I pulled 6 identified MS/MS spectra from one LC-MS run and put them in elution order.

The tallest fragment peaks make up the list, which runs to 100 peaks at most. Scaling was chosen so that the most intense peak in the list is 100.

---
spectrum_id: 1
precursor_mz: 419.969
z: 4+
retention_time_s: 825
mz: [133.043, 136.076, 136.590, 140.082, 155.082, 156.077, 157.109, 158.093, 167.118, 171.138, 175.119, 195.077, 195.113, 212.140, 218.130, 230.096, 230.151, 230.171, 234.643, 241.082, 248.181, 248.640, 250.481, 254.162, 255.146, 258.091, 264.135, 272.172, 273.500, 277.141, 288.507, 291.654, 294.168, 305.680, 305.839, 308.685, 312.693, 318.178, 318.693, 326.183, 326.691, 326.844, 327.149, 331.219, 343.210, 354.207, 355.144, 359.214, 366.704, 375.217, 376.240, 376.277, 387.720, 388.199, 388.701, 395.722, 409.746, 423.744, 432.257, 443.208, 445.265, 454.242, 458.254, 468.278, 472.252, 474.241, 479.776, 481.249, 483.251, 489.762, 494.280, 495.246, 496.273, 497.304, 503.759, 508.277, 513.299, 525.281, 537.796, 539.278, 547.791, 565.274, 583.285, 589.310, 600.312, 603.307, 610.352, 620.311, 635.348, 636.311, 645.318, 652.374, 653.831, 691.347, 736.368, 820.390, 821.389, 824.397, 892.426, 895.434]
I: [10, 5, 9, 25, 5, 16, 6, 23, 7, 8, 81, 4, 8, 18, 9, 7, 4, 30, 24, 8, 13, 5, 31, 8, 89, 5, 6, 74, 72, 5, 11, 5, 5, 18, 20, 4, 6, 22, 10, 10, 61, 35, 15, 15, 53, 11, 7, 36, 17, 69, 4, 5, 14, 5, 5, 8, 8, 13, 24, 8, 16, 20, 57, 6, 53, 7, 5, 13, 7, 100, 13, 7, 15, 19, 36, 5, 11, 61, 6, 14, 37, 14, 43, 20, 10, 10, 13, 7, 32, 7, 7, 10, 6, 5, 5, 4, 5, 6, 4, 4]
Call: (+229.16)-EHRPPC(+57.02)AQEAPR
Match probability: 0.99
Other contenders: none in contention
Modifications: a TMT 6/10/11-plex tag on the N-terminus and carbamidomethylation on C6 | Explained intensity: 52% | Taxon: Mus musculus | Measured neutral mass: 1675.847 Da | Order taken from the database: none
Fragment annotation:
175.12,y(1)
272.17,y(2)
136.59,y(2)^2
343.21,y(3)
472.25,y(4)
600.31,y(5)
359.21,b(1)
496.27,b(2)
248.64,b(2)^2
652.37,b(3)
326.69,b(3)^2
218.13,b(3)^3
375.22,b(4)^2
250.48,b(4)^3
423.74,b(5)^2
503.76,b(6)^2
539.28,b(7)^2
603.31,b(8)^2
157.11,y(1)-H2O
158.09,y(1)-NH3
254.16,y(2)-H2O
255.15,y(2)-NH3
326.18,y(3)-NH3
454.24,y(4)-H2O
583.29,y(5)-NH3
291.65,y(5)-H2O^2
635.35,b(3)-NH3
318.18,b(3)-NH3^2
366.70,b(4)-NH3^2
495.25,b(6)-NH3^2
331.22,a(1)
468.28,a(2)
167.12,int PP-CO
195.11,int PP
230.10,int PC(+57.02)-CO
258.09,int PC(+57.02)
294.17,int HR
355.14,int PPC(+57.02)
133.04,Imm-C(cam)
230.17,tag ion

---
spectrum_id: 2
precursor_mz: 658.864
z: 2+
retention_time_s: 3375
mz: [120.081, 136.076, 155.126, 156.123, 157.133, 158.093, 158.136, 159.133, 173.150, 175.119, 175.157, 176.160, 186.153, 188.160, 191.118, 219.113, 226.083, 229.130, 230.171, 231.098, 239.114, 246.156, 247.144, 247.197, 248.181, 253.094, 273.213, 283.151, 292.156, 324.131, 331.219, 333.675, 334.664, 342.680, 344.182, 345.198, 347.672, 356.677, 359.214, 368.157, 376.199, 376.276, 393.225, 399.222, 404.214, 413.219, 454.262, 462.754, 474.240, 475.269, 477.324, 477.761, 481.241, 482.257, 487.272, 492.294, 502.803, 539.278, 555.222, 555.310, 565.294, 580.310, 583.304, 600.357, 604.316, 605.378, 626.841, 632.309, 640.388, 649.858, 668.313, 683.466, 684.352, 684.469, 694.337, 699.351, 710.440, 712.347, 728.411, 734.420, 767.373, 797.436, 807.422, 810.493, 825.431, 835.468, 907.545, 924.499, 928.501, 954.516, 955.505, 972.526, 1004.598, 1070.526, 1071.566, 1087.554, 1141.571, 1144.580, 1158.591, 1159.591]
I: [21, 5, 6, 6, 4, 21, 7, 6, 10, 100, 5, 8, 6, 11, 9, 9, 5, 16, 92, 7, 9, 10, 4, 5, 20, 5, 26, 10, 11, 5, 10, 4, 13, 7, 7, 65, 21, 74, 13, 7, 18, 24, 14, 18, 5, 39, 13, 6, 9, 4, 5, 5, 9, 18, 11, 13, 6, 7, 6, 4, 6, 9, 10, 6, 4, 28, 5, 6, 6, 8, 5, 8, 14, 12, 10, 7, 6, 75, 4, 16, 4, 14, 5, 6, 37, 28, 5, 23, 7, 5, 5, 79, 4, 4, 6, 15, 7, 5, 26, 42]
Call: (+229.16)-DHTEIVFAR
Match probability: 0.99
Other contenders: none in contention
Modifications: a TMT 6/10/11-plex tag on the N-terminus | Explained intensity: 67% | Taxon: Mus musculus | Measured neutral mass: 1315.713 Da | Order taken from the database: none
Fragment annotation:
175.12,y(1)
246.16,y(2)
393.23,y(3)
492.29,y(4)
605.38,y(5)
734.42,y(6)
835.47,y(7)
972.53,y(8)
345.20,b(1)
482.26,b(2)
583.30,b(3)
712.35,b(4)
356.68,b(4)^2
825.43,b(5)
413.22,b(5)^2
924.50,b(6)
462.75,b(6)^2
1071.57,b(7)
158.09,y(1)-NH3
229.13,y(2)-NH3
376.20,y(3)-NH3
475.27,y(4)-NH3
954.52,y(8)-H2O
955.51,y(8)-NH3
477.76,y(8)-H2O^2
565.29,b(3)-H2O
694.34,b(4)-H2O
347.67,b(4)-H2O^2
807.42,b(5)-H2O
404.21,b(5)-H2O^2
454.26,a(2)
555.31,a(3)
684.35,a(4)
797.44,a(5)
649.86,precursor-H2O^2
191.12,int FA-CO
219.11,int FA
231.10,int TE
239.11,int HT
247.14,int VF
344.18,int TEI
368.16,int HTE
481.24,int HTEI
120.08,Imm-F
230.17,tag ion

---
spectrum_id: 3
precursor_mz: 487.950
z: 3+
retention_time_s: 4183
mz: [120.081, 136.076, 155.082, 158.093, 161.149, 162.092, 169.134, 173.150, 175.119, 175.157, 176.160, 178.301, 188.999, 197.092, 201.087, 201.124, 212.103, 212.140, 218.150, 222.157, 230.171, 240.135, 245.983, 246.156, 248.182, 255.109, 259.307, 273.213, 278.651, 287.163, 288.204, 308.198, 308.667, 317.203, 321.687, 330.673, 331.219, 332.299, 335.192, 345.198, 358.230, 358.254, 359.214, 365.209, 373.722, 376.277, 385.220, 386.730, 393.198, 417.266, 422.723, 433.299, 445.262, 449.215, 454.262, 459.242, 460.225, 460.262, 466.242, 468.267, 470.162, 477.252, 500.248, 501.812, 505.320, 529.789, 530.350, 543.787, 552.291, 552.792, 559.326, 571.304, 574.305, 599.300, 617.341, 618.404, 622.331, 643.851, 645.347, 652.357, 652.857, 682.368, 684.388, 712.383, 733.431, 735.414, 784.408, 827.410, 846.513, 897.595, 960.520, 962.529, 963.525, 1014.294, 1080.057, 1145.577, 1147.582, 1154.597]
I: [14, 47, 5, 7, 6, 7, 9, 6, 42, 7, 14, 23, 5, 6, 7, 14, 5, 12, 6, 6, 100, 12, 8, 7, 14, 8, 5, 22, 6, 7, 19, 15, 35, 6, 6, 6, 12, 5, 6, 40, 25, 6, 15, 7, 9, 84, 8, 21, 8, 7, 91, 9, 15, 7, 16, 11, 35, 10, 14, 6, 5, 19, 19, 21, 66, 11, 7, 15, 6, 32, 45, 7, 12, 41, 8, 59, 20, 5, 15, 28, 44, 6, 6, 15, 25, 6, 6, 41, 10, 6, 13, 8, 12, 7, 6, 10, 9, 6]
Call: (+229.16)-DDRLDIEK(+229.16)
Match probability: 0.99
Other contenders: none in contention
Modifications: a TMT 6/10/11-plex tag on the N-terminus and a TMT 6/10/11-plex tag on K8 | Explained intensity: 46% | Taxon: Mus musculus | Measured neutral mass: 1460.828 Da | Order taken from the database: none
Fragment annotation:
376.28,y(1)
505.32,y(2)
618.40,y(3)
733.43,y(4)
846.51,y(5)
501.81,y(6)^2
559.33,y(7)^2
345.20,b(1)
460.23,b(2)
308.67,b(3)^2
365.21,b(4)^2
422.72,b(5)^2
543.79,b(7)^2
599.30,b(3)-NH3
712.38,b(4)-NH3
827.41,b(5)-NH3
317.20,a(1)
385.22,int DRL
500.25,int DRLD
230.17,tag ion

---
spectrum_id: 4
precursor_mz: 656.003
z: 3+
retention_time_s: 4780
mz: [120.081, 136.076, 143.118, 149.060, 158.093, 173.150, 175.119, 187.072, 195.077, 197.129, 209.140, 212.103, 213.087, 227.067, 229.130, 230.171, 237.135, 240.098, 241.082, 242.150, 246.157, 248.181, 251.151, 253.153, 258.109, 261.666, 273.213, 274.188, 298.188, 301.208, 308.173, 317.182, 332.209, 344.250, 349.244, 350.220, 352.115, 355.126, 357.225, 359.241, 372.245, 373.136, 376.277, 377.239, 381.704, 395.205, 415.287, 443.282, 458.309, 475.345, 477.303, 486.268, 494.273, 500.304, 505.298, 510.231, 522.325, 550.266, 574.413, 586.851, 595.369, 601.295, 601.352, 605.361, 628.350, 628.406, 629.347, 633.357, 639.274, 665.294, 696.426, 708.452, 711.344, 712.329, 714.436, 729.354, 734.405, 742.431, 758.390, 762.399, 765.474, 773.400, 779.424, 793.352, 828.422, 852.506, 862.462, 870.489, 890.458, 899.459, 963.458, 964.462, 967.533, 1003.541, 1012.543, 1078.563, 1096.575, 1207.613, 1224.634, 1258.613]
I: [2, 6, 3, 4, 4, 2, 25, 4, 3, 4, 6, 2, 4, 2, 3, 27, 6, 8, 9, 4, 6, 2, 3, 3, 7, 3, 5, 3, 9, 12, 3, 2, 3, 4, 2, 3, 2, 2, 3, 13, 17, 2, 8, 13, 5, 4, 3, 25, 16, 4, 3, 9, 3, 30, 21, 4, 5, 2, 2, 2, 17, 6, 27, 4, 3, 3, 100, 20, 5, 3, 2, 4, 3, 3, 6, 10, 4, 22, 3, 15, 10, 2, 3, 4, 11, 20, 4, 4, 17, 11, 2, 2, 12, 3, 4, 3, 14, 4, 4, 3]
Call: (+229.16)-FQQEQLAVQDEM(+15.99)VR
Match probability: 0.99
Other contenders: none in contention
Modifications: a TMT 6/10/11-plex tag on the N-terminus and oxidation on M12 | Explained intensity: 30% | Taxon: Mus musculus | Measured neutral mass: 1964.987 Da | Order taken from the database: A7-V8, E11-M12
Fragment annotation:
175.12,y(1)
274.19,y(2)
550.27,y(4)
665.29,y(5)
793.35,y(6)
963.46,y(8)
377.24,b(1)
505.30,b(2)
633.36,b(3)
762.40,b(4)
890.46,b(5)
1003.54,b(6)
158.09,y(1)-NH3
357.23,y(3)-CH4SO
486.27,y(4)-CH4SO
601.30,y(5)-CH4SO
729.35,y(6)-CH4SO
828.42,y(7)-CH4SO
899.46,y(8)-CH4SO
1012.54,y(9)-CH4SO
349.24,a(1)
477.30,a(2)
605.36,a(3)
734.41,a(4)
862.46,a(5)
120.08,Imm-F
230.17,tag ion
964.46,y(8) iso1
Further peaks fit a co-eluting peptide: (+229.16)-AAAGELQEDSGLHVLAR, 3+, precursor 656.03. Ions: y(2) 246.16, y(3) 359.24, b(2) 372.25, b(3) 443.28, y(4) 458.31, b(4) 500.30, y(5) 595.37, b(5) 629.35, y(6) 708.45, b(6) 742.43, y(7) 765.47, y(8) 852.51, b(7) 870.49, y(9) 967.53, y(10) 1096.58, y(11) 1224.63, b(11) 1258.61

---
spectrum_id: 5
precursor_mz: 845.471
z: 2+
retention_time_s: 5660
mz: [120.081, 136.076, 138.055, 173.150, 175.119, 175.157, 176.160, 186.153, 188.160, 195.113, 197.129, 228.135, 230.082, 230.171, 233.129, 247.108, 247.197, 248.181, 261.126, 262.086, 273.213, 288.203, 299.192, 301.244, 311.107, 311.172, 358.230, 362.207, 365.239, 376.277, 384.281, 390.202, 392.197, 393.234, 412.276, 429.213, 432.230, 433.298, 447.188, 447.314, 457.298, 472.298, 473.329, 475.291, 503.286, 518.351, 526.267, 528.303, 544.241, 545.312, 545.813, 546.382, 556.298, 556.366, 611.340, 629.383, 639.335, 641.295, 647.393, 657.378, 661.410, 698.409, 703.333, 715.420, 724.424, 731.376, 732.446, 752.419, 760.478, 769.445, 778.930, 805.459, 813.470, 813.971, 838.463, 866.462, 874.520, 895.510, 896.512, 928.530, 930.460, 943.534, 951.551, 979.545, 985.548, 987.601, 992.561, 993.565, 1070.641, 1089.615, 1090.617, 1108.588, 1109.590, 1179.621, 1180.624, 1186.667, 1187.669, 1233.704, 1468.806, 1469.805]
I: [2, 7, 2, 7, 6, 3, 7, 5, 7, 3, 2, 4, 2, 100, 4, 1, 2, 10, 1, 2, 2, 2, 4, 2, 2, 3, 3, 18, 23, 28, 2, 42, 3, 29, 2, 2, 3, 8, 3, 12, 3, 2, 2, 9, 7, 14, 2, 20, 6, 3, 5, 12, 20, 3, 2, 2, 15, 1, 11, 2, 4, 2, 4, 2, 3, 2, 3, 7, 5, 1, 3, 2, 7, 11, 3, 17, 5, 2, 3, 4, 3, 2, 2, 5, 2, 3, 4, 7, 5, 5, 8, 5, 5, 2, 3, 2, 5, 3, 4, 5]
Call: (+229.16)-YYM(+15.99)LNIEAAK(+229.16)
Match probability: 0.99
Other contenders: none in contention
Modifications: a TMT 6/10/11-plex tag on the N-terminus, oxidation on M3 and a TMT 6/10/11-plex tag on K10 | Explained intensity: 55% | Taxon: Mus musculus | Measured neutral mass: 1688.927 Da | Order taken from the database: none
Fragment annotation:
376.28,y(1)
447.31,y(2)
518.35,y(3)
647.39,y(4)
760.48,y(5)
874.52,y(6)
987.60,y(7)
393.23,b(1)
556.30,b(2)
703.33,b(3)
930.46,b(5)
629.38,y(4)-H2O
1070.64,y(8)-CH4SO
1233.70,y(9)-CH4SO
639.34,b(3)-CH4SO
752.42,b(4)-CH4SO
866.46,b(5)-CH4SO
979.55,b(6)-CH4SO
1108.59,b(7)-CH4SO
1179.62,b(8)-CH4SO
365.24,a(1)
528.30,a(2)
813.47,precursor-CH4SO^2
136.08,Imm-Y
230.17,tag ion
813.97,precursor-CH4SO^2 iso1
1109.59,b(7)-CH4SO iso1
1180.62,b(8)-CH4SO iso1
Further peaks fit a co-eluting peptide: (+229.16)-C(+57.02)IPPPYADLGK(+229.16), 2+, precursor 844.98. Ions: y(2) 433.30, b(2) 503.29, y(3) 546.38, y(4) 661.41, y(5) 732.45, y(6) 895.51, y(7) 992.56, y(8) 1089.62, y(9) 1186.67

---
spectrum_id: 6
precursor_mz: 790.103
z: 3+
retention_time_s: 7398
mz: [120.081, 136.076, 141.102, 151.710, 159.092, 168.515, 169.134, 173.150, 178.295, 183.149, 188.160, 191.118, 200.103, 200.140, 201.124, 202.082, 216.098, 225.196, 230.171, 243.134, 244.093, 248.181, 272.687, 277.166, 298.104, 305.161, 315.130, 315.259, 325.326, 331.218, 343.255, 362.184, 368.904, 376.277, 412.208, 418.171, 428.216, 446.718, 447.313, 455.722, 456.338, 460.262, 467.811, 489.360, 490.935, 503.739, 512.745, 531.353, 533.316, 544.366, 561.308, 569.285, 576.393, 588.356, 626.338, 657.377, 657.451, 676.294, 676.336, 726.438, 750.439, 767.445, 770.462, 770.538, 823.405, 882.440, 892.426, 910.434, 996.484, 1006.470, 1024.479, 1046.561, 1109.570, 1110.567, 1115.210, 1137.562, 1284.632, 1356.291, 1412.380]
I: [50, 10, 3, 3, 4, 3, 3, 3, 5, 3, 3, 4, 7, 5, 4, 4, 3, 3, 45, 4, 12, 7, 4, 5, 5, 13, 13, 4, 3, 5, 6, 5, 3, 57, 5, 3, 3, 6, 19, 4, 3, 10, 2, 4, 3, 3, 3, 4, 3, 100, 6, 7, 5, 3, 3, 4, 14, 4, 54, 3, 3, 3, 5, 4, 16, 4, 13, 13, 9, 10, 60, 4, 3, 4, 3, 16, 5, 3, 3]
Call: (+229.16)-TETDFSNLFAQDLLPAK(+229.16)
Match probability: 0.99
Other contenders: none in contention
Modifications: a TMT 6/10/11-plex tag on the N-terminus and a TMT 6/10/11-plex tag on K17 | Explained intensity: 74% | Taxon: Mus musculus | Measured neutral mass: 2367.287 Da | Order taken from the database: A10-D12
Fragment annotation:
376.28,y(1)
447.31,y(2)
544.37,y(3)
272.69,y(3)^2
657.45,y(4)
770.54,y(5)
331.22,b(1)
460.26,b(2)
561.31,b(3)
676.34,b(4)
823.41,b(5)
910.43,b(6)
1024.48,b(7)
1137.56,b(8)
1284.63,b(9)
892.43,b(6)-H2O
1006.47,b(7)-H2O
533.32,a(3)
882.44,a(6)
996.48,a(7)
1109.57,a(8)
200.10,int AQ
202.08,int SN
216.10,int QD-CO
244.09,int QD
315.13,int AQD
428.22,int AQDL
120.08,Imm-F
230.17,tag ion
1110.57,a(8) iso1

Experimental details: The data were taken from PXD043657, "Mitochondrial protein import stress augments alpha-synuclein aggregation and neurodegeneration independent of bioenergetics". The sample derives from Mus musculus. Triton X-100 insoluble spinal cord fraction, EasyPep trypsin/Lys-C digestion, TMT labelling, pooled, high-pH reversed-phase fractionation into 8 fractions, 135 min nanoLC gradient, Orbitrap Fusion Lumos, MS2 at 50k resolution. Sample details: material: spinal cord, Triton X-100 insoluble fraction; extract: 0.5% Triton X-100 insoluble fraction. Protease: trypsin. Instrument | Orbitrap Fusion Lumos.